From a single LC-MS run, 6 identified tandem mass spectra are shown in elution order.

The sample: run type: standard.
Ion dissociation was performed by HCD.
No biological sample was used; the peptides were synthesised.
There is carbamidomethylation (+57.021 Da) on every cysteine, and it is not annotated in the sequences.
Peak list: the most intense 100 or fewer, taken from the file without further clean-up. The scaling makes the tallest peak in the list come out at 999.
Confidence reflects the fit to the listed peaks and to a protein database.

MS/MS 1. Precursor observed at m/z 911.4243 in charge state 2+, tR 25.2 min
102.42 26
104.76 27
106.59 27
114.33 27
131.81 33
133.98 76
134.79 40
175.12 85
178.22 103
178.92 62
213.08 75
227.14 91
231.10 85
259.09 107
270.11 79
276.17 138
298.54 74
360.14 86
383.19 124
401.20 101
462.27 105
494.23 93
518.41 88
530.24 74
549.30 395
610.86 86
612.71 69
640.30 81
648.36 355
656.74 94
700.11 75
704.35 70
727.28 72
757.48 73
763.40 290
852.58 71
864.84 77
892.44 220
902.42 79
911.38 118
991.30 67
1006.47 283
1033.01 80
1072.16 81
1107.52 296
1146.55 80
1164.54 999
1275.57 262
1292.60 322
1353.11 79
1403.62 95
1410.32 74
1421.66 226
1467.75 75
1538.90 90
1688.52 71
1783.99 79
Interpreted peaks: 175.12: y1 +R, 276.17: y2 +T, 462.27: y4 +SV, 549.30: y5 +S, 648.36: y6 +V, 763.40: y7 +D, 892.44: y8 +E, 1006.47: y9 +N, 1107.52: y10 +T, 1164.54: y11 +G, 1292.60: y12 +Q, 1421.66: y13 +E, 401.20: b4, 530.24: b5 +E, 1275.57: y12-17, 1403.62: y13-18, 383.19: b4-18, 640.30: b6-18, 902.42: p-18^2, 213.08: int. TE-18, 231.10: int. TE, 259.09: int. EE, 360.14: int. TEE
Best hit: LGTEEQGTNEDVSSVTR, probability 99%
Modifications: none; Intensity explained: 67%; Residues whose order the peaks leave open: L1-E4, S14-V15

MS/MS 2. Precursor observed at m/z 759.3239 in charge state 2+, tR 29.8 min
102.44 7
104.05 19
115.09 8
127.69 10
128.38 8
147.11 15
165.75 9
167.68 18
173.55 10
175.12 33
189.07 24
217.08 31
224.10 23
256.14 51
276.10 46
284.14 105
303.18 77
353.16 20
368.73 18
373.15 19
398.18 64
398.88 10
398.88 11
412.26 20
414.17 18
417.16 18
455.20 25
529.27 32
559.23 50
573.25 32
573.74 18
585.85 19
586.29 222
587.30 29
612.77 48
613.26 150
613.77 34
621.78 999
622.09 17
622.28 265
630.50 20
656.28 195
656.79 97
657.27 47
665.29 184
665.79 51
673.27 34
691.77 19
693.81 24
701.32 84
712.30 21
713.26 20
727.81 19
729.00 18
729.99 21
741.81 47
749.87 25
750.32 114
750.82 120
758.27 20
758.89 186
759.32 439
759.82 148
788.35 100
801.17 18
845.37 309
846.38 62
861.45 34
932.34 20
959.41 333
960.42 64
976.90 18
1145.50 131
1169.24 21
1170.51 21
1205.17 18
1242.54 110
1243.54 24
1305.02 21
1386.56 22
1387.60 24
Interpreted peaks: 175.12: y1 +R, 303.18: y3 +GA, 529.27: y5 +PE, 586.29: y6 +G, 701.32: y7 +D, 788.35: y8 +S, 845.37: y9 +G, 959.41: y10 +N, 1145.50: y11 +W, 573.25: y11^2, 1242.54: y12 +P, 621.78: y12^2, 665.29: y13^2 +S, 693.81: y14^2 +G, 189.07: b2 +MG, 276.10: b3 +S, 373.15: b4 +P, 559.23: b5 +W, 673.27: b6 +N, 932.34: b9 +GSD, 612.77: y12-18^2, 613.26: y12-17^2, 656.28: y13-18^2, 712.30: b7-18, 713.26: b7-17, 750.32: p-18^2, 750.82: p-17^2, 759.32: p^2, 256.14: int. PW-28, 284.14: int. PW, 398.18: int. PWN, 455.20: int. PWNG, 104.05: immonium M, 587.30: y6 13C, 613.77: y12-17^2 13C, 622.28: y12^2 13C, 656.79: y13-18^2 13C, 665.79: y13^2 13C, 759.82: p^2 13C, 846.38: y9 13C, 960.42: y10 13C, 1243.54: y12 13C
Best hit: MGSPWNGSDGPEGAR, probability 99%
Modifications: none; Intensity explained: 84%; Residues whose order the peaks leave open: P11-E12, G13-A14

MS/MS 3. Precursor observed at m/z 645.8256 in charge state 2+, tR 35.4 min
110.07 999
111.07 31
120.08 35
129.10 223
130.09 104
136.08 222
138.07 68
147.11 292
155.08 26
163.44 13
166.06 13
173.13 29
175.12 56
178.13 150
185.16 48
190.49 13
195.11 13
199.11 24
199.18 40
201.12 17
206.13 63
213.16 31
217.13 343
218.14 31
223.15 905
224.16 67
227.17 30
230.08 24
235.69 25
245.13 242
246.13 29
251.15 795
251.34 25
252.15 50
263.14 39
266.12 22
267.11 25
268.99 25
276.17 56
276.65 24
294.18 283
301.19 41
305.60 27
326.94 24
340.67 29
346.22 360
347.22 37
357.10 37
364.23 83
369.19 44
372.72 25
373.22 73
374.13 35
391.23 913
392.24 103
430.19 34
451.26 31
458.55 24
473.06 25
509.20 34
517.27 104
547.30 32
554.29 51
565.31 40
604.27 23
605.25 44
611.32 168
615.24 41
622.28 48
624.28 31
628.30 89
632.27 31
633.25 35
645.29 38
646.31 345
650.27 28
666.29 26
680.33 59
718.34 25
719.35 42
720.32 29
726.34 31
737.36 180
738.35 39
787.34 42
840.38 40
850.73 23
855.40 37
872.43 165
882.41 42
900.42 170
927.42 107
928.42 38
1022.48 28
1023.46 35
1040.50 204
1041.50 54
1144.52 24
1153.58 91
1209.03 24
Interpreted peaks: 147.11: y1 +K, 294.18: y2 +F, 391.23: y3 +P, 554.29: y4 +Y, 611.32: y5 +G, 726.34: y6 +D, 840.38: y7 +N, 927.42: y8 +S, 1040.50: y9 +L, 1153.58: y10 +L, 251.15: b2 +HL, 364.23: b3 +L, 451.26: b4 +S, 565.31: b5 +N, 680.33: b6 +D, 340.67: b6^2, 737.36: b7 +G, 900.42: b8 +Y, 129.10: y1-18, 130.09: y1-17, 276.17: y2-18, 373.22: y3-18, 1022.48: y9-18, 346.22: b3-18, 547.30: b5-18, 719.35: b7-18, 720.32: b7-17, 882.41: b8-18, 223.15: a2, 872.43: a8, 173.13: int. LS-28, 199.18: int. LL-28, 201.12: int. LS, 217.13: int. PF-28, 227.17: int. LL, 230.08: int. ND, 245.13: int. PF, 374.13: int. SNDG, 430.19: int. LSND, 110.07: immonium H, 120.08: immonium F, 136.08: immonium Y, 111.07: immonium H 13C, 218.14: int. PF-28 13C, 224.16: a2 13C, 246.13: int. PF 13C, 252.15: b2 13C, 347.22: b3-18 13C, 392.24: y3 13C, 928.42: y8 13C, 1041.50: y9 13C
Best hit: HLLSNDGYPFK, probability 99%
Modifications: none; Intensity explained: 79%; Residues whose order the peaks leave open: none

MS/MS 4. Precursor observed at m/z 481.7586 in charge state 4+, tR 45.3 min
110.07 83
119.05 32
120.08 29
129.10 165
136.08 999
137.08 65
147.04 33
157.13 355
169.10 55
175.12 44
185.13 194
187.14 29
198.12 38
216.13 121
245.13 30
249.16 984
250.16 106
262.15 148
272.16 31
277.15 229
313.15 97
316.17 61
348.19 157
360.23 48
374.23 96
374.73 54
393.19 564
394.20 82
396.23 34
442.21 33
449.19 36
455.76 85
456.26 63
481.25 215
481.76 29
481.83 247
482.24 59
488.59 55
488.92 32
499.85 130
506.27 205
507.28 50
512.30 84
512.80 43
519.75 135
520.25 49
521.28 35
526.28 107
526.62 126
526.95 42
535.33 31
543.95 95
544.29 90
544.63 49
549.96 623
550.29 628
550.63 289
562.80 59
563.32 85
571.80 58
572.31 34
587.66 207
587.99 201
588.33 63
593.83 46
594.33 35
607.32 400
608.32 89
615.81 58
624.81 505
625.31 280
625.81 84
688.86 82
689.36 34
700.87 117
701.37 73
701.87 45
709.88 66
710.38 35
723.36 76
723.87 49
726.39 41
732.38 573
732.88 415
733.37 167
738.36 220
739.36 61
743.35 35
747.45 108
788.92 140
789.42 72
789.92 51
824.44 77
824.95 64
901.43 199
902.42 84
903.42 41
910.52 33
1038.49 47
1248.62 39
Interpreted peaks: 175.12: y1 +R, 262.15: y2 +S, 393.19: y3 +M, 506.27: y4 +I, 607.32: y5 +T, 738.36: y6 +M, 901.43: y7 +Y, 1038.49: y8 +H, 519.75: y8^2, 1248.62: y10 +PL, 624.81: y10^2, 688.86: y11^2 +K, 732.38: y12^2 +S, 488.59: y12^3, 788.92: y13^2 +I, 526.28: y13^3, 824.44: y14^2 +A, 549.96: y14^3, 587.66: y15^3 +I, 277.15: b2 +YI, 348.19: b3 +A, 512.30: b9^2, 593.83: b10^2 +Y, 396.23: b10^3, 709.88: b12^2 +MT, 245.13: y2-17, 442.21: y7-18^2, 615.81: y10-18^2, 723.87: y12-17^2, 700.87: b12-18^2, 249.16: a2, 481.76: p^4, 157.13: int. IA-28, 185.13: int. IA, 198.12: int. SK-18, 216.13: int. SK, 272.16: int. AIS, 743.35: int. PLHYMT, 110.07: immonium H, 136.08: immonium Y, 137.08: immonium Y 13C, 250.16: a2 13C, 394.20: y3 13C, 488.92: y12^3 13C, 507.28: y4 13C, 512.80: b9^2 13C, 520.25: y8^2 13C, 526.62: y13^3 13C, 526.95: y13^3 13C2, 550.29: y14^3 13C, 550.63: y14^3 13C2, 587.99: y15^3 13C, 588.33: y15^3 13C2, 594.33: b10^2 13C, 608.32: y5 13C, 625.31: y10^2 13C, 625.81: y10^2 13C2, 701.37: b12-18^2 13C, 701.87: b12-18^2 13C2, 710.38: b12^2 13C, 732.88: y12^2 13C, 733.37: y12^2 13C2, 739.36: y6 13C, 789.42: y13^2 13C, 789.92: y13^2 13C2, 902.42: y7 13C, 903.42: y7 13C2
Best hit: YIAISKPLHYMTIMSR, probability 99%
Modifications: none; Intensity explained: 83%; Residues whose order the peaks leave open: P7-L8

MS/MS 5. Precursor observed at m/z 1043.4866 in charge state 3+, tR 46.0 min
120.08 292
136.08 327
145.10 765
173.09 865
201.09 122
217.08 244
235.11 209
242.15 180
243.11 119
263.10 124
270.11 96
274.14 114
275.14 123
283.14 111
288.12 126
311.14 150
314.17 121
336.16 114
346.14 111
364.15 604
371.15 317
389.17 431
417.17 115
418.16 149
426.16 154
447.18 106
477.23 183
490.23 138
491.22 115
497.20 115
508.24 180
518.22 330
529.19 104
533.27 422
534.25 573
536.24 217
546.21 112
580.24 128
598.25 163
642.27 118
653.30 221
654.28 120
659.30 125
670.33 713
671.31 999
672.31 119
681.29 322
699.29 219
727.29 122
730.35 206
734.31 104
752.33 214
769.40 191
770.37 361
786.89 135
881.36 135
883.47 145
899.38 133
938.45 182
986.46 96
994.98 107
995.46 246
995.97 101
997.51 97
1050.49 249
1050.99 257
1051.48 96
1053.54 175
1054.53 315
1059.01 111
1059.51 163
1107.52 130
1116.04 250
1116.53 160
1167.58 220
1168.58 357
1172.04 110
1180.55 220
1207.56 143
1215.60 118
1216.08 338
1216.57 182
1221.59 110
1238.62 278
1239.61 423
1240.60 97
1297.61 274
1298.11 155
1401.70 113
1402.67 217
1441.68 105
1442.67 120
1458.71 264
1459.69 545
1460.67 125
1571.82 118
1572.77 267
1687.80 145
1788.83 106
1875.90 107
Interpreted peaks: 533.27: y5, 670.33: y6 +H, 769.40: y7 +V, 1053.54: y10 +GNL, 1167.58: y11 +N, 1238.62: y12 +A, 1401.70: y13 +Y, 1458.71: y14 +G, 1571.82: y15 +L, 994.98: y19^2, 1059.01: y20^2 +Q, 1215.60: y23^2 +AEL, 173.09: b2 +TA, 274.14: b3 +T, 389.17: b4 +D, 536.24: b5 +F, 699.29: b6 +Y, 899.38: b8 +AE, 1442.67: b13, 653.30: y6-17, 1221.59: y12-17, 1441.68: y14-17, 986.46: y19-17^2, 1050.49: y20-17^2, 371.15: b4-18, 518.22: b5-18, 681.29: b6-18, 752.33: b7-18, 881.36: b8-18, 145.10: a2, 508.24: a5, 201.09: int. AE, 217.08: int. TD, 235.11: int. YA, 242.15: int. LQ, 243.11: int. QN, 263.10: int. DF, 270.11: int. ATD-18, 283.14: int. FY-28, 288.12: int. ATD, 311.14: int. FY, 314.17: int. AEL, 346.14: int. TDF-18, 364.15: int. TDF, 418.16: int. NSTD, 497.20: int. DFYA, 120.08: immonium F, 136.08: immonium Y, 1050.99: y20-17^2 13C, 1059.51: y20^2 13C
Best hit: TATDFYAELQNSTDLGYANGNLVHGSNQK, probability 99%
Modifications: none; Intensity explained: 54%; Residues whose order the peaks leave open: T1-A2, A7-E8, N11-T13, G20-L22, G25-K29

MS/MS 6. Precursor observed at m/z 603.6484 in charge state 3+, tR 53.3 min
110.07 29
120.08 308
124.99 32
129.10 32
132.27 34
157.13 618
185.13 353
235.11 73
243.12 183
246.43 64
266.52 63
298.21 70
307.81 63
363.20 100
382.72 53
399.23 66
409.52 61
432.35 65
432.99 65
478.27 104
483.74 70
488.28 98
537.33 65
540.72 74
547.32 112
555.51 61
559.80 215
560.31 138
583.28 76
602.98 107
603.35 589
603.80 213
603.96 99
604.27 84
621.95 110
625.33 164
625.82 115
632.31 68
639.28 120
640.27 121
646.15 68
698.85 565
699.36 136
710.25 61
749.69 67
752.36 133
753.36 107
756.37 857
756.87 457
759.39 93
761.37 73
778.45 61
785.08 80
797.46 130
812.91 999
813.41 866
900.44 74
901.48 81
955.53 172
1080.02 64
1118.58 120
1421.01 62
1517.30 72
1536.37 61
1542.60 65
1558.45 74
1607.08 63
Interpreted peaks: 363.20: y3 +TSR, 547.32: y5 +AL, 797.46: y7 +HL, 399.23: y7^2, 955.53: y9 +SA, 478.27: y9^2, 1118.58: y10 +Y, 559.80: y10^2, 625.33: y11^2 +M, 698.85: y12^2 +F, 756.37: y13^2 +D, 812.91: y14^2 +I, 185.13: b2 +AI, 298.21: b3 +I, 157.13: a2, 110.07: immonium H, 120.08: immonium F, 560.31: y10^2 13C, 625.82: y11^2 13C, 756.87: y13^2 13C, 813.41: y14^2 13C
Best hit: AIIDFMYSAHLALTSR, probability 99%
Modifications: none; Intensity explained: 61%; Residues whose order the peaks leave open: A1-I2, S8-A9, H10-L11, A12-L13, T14-R16